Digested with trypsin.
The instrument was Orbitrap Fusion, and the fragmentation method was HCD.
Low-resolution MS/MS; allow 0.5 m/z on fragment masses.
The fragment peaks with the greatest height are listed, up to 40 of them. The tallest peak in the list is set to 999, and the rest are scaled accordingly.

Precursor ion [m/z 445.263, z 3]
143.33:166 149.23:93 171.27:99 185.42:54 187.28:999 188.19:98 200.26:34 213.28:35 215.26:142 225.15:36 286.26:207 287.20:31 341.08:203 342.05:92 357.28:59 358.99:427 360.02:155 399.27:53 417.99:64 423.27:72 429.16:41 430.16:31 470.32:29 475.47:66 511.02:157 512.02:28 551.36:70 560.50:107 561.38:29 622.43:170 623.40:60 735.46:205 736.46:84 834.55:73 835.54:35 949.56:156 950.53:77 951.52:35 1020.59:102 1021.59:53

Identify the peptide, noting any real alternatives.
TIVADVLAKFEK
Probability correct: 0.99

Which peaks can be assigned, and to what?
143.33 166 ?
149.23 93 ?
171.27 99 ?
185.42 54 ?
187.28 999 a(2)
188.19 98 ?
200.26 34 ?
213.28 35 ?
215.26 142 b(2)
225.15 36 ?
286.26 207 a(3)
287.20 31 ?
341.08 203 y(9) 3+
342.05 92 ?
357.28 59 ?
358.99 427 ?
360.02 155 ?
399.27 53 ?
417.99 64 y(7) 2+
423.27 72 y(3)
429.16 41 ?
430.16 31 ?
470.32 29 ?
475.47 66 y(8) 2+
511.02 157 y(9) 2+
512.02 28 ?
551.36 70 y(4)
560.50 107 y(10) 2+
561.38 29 ?
622.43 170 y(5)
623.40 60 y(5) iso1
735.46 205 y(6)
736.46 84 y(6) iso1
834.55 73 y(7)
835.54 35 y(7) iso1
949.56 156 y(8)
950.53 77 y(8) iso1
951.52 35 ?
1020.59 102 y(9)
1021.59 53 y(9) iso1

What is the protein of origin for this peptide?
Unconventional myosin-X (Myo10, F8VQB6), residues 1763 to 1774.

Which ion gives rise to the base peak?
m/z 187.28 is assigned as a(2), that is, the first 2 residues (TI), charge 1+, minus CO.

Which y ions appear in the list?
y3, y4, y5, y6, y7, y8, y9 and y10.

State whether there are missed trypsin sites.
Cleavage did not occur after K9; the total is 1.